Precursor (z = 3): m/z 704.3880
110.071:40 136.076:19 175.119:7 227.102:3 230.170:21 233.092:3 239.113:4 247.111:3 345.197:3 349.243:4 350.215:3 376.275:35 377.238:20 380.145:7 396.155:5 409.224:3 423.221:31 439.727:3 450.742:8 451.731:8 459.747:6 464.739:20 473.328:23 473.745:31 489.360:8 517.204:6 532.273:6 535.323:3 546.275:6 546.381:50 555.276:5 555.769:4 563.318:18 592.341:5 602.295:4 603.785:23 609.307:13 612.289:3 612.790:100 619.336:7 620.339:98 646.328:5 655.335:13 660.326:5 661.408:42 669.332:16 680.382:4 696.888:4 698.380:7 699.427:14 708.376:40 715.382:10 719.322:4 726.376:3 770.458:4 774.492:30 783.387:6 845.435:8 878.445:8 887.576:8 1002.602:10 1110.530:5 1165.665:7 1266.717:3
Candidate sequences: {"(tmt)-DTYVHTYDILDGIK(tmt)": "99%"}
Modified residues: a TMT 6/10/11-plex tag on the N-terminus and a TMT 6/10/11-plex tag on K14 | Monoisotopic mass: 2110.1352 Da | Matched intensity: 65% | From protein: Pyruvate:ferredoxin oxidoreductase (nifJ, A0ABX6NC80) | Location: 490-503 | Order taken from the database: T2-Y3
Annotated peaks:
110.071 40 immonium H
136.076 19 immonium Y
175.119 7 ?
227.102 3 ?
230.170 21 whole tag
233.092 3 ?
239.113 4 int HT
247.111 3 ?
345.197 3 b1
349.243 4 ?
350.215 3 ?
376.275 35 y1
377.238 20 ?
380.145 7 int TYD
396.155 5 ?
409.224 3 ?
423.221 31 b5(2+)
439.727 3 ?
450.742 8 ?
451.731 8 ?
459.747 6 ?
464.739 20 b6-H2O(2+)
473.328 23 ?
473.745 31 b6(2+)
489.360 8 y2
517.204 6 int HTYD
532.273 6 ?
535.323 3 ?
546.275 6 b7-H2O(2+)
546.381 50 y3
555.276 5 b7(2+)
555.769 4 ?
563.318 18 ?
592.341 5 ?
602.295 4 ?
603.785 23 b8-H2O(2+)
609.307 13 b3
612.289 3 ?
612.790 100 b8(2+)
619.336 7 ?
620.339 98 ?
646.328 5 ?
655.335 13 ?
660.326 5 b9-H2O(2+)
661.408 42 y4
669.332 16 b9(2+)
680.382 4 a4
696.888 4 ?
698.380 7 parent-H2O(3+)
699.427 14 ?
708.376 40 b4
715.382 10 ?
719.322 4 ?
726.376 3 ?
770.458 4 ?
774.492 30 y5
783.387 6 b11(2+)
845.435 8 b5
878.445 8 ?
887.576 8 y6
1002.602 10 y7
1110.530 5 ?
1165.665 7 y8
1266.717 3 y9

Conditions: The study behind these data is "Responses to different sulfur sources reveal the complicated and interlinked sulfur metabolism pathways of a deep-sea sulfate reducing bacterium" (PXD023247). Source organism: Oceanidesulfovibrio marinus. Experimental condition: run type: fraction series; strain: CS1; material: cells. Proteins were cut into peptides with trypsin. Recorded with HCD fragmentation (instrument: Q Exactive Plus).